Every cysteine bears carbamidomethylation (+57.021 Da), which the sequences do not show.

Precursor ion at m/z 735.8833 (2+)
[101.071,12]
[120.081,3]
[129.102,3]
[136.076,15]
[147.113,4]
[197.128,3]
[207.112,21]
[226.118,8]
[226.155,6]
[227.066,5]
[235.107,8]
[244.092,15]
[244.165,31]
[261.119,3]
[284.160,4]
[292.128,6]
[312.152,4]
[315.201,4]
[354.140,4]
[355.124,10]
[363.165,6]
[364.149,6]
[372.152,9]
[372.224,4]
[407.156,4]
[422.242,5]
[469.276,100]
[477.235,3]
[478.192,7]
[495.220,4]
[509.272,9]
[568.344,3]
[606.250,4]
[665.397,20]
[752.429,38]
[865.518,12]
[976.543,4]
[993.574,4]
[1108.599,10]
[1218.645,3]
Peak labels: 147.113 is y1 +K | 244.165 is y2 +P | 315.201 is y3 +A | 372.224 is y4 +G | 469.276 is y5 +P | 568.344 is y6 +V | 665.397 is y7 +P | 752.429 is y8 +S | 865.518 is y9 +I | 993.574 is y10 +Q | 1108.599 is y11 +D | 235.107 is b2 +AY | 363.165 is b3 +Q | 478.192 is b4 +D | 606.250 is b5 +Q | 129.102 is y1-H2O | 226.155 is y2-H2O | 976.543 is y10-NH3 | 1218.645 is y12-H2O | 207.112 is a2 | 197.128 is internal-PV | 226.118 is internal-PGA | 244.092 is internal-QD | 284.160 is internal-SPV | 292.128 is internal-YQ | 372.152 is internal-QDQ | 407.156 is internal-YQD | 422.242 is internal-PVPGA | 101.071 is imm(Q) | 136.076 is imm(Y)
ID: AYQDQISPVPGAPK
Match probability: 0.99
Other contenders: -
Mods: none | Elemental formula: C66H103N17O21 | Mass error: +0.4 ppm | Cleavages seen: 12 of 13

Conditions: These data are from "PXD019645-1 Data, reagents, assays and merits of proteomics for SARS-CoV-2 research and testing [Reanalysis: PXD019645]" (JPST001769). Proteolysis was carried out with trypsin. The instrument used was Orbitrap Fusion Lumos.